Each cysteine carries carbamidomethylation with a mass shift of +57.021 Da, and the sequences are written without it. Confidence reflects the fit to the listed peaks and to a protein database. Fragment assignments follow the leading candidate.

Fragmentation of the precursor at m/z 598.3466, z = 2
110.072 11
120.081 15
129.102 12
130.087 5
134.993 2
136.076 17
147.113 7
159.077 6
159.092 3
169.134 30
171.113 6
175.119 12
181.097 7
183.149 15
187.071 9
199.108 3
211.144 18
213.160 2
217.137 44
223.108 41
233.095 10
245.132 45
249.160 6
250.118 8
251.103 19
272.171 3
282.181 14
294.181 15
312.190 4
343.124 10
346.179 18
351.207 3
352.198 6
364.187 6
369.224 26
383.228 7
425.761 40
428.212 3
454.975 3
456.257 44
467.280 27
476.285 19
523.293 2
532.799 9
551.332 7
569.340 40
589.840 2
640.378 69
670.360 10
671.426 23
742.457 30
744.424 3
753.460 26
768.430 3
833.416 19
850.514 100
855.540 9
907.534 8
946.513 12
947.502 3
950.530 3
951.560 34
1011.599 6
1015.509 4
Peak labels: y1 = 175.12 | y2 = 272.17 | y3 = 369.22 | y4 = 456.26 | y5 = 569.34 | y6 = 640.38 | y7 = 753.46 | y8 = 850.51 | y8 2+ = 425.76 | y9 = 951.56 | y9 2+ = 476.29 | b2 = 245.13 | b3 = 346.18 | y3-NH3 = 352.20 | y5-H2O = 551.33 | y9-H2O 2+ = 467.28 | y10-H2O 2+ = 532.80 | a2 = 217.14 | int. TP-CO = 171.11 | int. TP-H2O = 181.10 | int. PL-CO = 183.15 | int. TP = 199.11 | int. PL = 211.14 | int. MT = 233.10 | int. PLA = 282.18 | int. TPL-H2O = 294.18 | int. TPL = 312.19 | int. TPLA = 383.23
Match: LMTPLALSPPR
ID confidence: almost certain
Modified residues: none
Chemical formula: C54H94N14O14S
Calculated monoisotopic mass: 1194.6795 Da
Cleavages seen: 9 of 10
Source protein: Sex comb on midleg-like protein 4 (SCML4, Q8N228)
Residues: 58-68

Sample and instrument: This one is from Homo sapiens. The fragmentation method was HCD.